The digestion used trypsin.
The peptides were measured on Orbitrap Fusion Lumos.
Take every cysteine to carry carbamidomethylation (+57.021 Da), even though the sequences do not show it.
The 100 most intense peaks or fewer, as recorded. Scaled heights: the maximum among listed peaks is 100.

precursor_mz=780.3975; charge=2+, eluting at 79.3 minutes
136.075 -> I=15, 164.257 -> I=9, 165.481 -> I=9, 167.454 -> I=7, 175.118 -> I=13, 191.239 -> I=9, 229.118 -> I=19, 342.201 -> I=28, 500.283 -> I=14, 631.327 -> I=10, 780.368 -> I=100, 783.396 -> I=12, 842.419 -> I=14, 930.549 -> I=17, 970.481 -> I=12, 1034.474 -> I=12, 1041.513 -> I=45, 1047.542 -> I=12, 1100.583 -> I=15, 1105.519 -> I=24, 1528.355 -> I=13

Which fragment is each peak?
175.118 y1, 229.118 b2, 342.201 b3, 500.283 y4, 631.327 y5, 842.419 y7-64, 970.481 y8-64, 1034.474 y8, 1041.513 y9-64, 1105.519 y9

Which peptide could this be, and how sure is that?
LDLIAQQM(+15.99)MPEVR, 95%